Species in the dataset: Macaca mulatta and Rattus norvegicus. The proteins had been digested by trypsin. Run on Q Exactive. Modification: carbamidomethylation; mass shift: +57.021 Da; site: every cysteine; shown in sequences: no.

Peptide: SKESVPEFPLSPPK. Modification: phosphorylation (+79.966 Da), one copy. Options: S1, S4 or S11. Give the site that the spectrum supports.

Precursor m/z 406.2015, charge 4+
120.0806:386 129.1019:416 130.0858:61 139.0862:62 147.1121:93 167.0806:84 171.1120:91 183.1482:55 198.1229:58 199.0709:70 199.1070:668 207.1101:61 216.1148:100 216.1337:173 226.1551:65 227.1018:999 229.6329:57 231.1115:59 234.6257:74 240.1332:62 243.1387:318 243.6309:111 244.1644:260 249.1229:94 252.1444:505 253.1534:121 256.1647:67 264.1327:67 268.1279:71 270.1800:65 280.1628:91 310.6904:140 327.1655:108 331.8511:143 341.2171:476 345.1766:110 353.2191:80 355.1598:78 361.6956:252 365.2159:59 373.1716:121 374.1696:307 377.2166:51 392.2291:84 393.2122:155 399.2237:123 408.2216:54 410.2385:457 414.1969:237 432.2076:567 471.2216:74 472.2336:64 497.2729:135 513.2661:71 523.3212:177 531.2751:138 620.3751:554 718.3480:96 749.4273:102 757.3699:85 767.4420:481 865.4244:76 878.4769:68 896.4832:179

S11 bears the modification, and the peptide is SKESVPEFPLS(+79.97)PPK. Ion(s) b4 at 432.2076, b5 at 531.2751 and y6 at 718.3480: match for S11, no match for S4. A fit to b2 at 216.1337, b4 at 432.2076 and b5 at 531.2751 is obtained with S11 and not with S1.

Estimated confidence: 0.99
Marked peaks: 120.0806 = imm F, 129.1019 = y1-H2O, 130.0858 = y1-NH3, 147.1121 = y1, 171.1120 = y3++, 198.1229 = b2-H2O, 199.1070 = b2-NH3, 216.1337 = b2, 226.1551 = y2-H2O, 227.1018 = int(PE), 244.1644 = y2, 310.6904 = y6-H3PO4++, 327.1655 = b3-H2O, 341.2171 = y3, 345.1766 = b3, 374.1696 = int(PEF), 410.2385 = y4-H3PO4, 414.1969 = b4-H2O, 432.2076 = b4, 471.2216 = int(PEFP), 497.2729 = y9-H3PO4++, 513.2661 = b5-H2O, 523.3212 = y5-H3PO4, 531.2751 = b5, 620.3751 = y6-H3PO4, 718.3480 = y6, 757.3699 = b7, 767.4420 = y7-H3PO4, 865.4244 = y7, 896.4832 = y8-H3PO4